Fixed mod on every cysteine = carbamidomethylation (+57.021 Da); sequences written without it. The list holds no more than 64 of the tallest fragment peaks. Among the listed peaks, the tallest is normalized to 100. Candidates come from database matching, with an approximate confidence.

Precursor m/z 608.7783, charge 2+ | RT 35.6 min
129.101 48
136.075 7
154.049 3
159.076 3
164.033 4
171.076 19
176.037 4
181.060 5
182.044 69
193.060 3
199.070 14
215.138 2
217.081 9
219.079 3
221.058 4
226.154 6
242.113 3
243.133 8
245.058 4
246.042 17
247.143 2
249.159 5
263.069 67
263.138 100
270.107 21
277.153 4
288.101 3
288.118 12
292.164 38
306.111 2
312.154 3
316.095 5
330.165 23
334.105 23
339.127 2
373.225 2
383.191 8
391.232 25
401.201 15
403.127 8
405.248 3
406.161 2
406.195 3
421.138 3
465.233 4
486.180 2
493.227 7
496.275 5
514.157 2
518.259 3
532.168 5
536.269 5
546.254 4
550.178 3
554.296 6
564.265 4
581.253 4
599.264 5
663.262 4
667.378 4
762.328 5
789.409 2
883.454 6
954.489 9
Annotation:
263.138,y2
391.232,y3
554.296,y4
667.378,y5
883.454,y7
954.489,y8
263.069,b2
334.105,b3
421.138,b4
550.178,b5
663.262,b6
373.225,y3-H2O
199.070,b2-CH4SO
245.058,b2-H2O
270.107,b3-CH4SO
316.095,b3-H2O
403.127,b4-H2O
486.180,b5-CH4SO
532.168,b5-H2O
599.264,b6-CH4SO
762.328,b7-CH4SO
306.111,a3
288.118,int(ASE)
312.154,int(SEL-H2O)
330.165,int(SEL)
401.201,int(ASEL)
405.248,int(LYK)
406.195,int(ELY)
493.227,int(SELY)
136.075,immonium Y
Call: DM[Oxidation]ASELYKPF 0.99
Modified residues: oxidation on M2; Calculated monoisotopic mass: 1215.5482 Da; Precursor error: -5.0 ppm; Bonds covered: 7 of 9; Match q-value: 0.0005; Source protein: DNA-directed RNA polymerase subunit beta' (rpoC, A5FIJ4); Taxon: Flavobacterium johnsoniae; Neutral mass: 1215.542 Da; Order not shown by the fragments: D1-M2, P9-F10

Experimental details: Material from Flavobacterium johnsoniae UW101 was analysed. Sample details: strain: UW101; material: soluble fraction; extract: SDS-PAGE gel bands, trypsin digest. Protein cleavage by trypsin. MS/MS acquired on Orbitrap Fusion Lumos.